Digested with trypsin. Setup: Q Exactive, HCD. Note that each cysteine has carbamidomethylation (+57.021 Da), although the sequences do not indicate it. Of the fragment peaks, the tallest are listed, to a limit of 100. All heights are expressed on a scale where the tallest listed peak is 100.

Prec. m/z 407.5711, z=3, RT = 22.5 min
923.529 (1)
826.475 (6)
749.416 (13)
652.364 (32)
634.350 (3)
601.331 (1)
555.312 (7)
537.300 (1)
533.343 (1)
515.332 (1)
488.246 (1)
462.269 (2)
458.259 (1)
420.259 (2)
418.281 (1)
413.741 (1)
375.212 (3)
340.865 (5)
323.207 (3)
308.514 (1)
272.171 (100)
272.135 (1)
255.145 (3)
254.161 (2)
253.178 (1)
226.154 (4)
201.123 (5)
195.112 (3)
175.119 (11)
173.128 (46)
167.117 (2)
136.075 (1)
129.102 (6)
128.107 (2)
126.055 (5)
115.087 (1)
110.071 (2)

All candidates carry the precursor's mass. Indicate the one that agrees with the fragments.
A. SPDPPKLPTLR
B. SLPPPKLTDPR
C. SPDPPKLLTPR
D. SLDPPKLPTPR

B, which is SLPPPKLTDPR. Counting the matched b and y ions gives 1 for A, 9 for B, 2 for C and 3 for D.

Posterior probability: 0.99
Peaks accounted for:
- PP-CO internal, 167.117
- a2, 173.128
- y1, 175.119
- PP internal, 195.112
- b2, 201.123
- PK internal, 226.154
- y2-H2O, 254.161
- y2-NH3, 255.145
- y2, 272.171
- y8 3+, 308.514
- PPK internal, 323.207
- y9 3+, 340.865
- y7 2+, 413.741
- PPPK internal, 420.259
- KLTD internal, 458.259
- y8 2+, 462.269
- y4, 488.246
- PPPKL internal, 533.343
- PKLTD internal, 555.312
- y5, 601.331
- PPKLTD internal, 652.364
- y7, 826.475
- y8, 923.529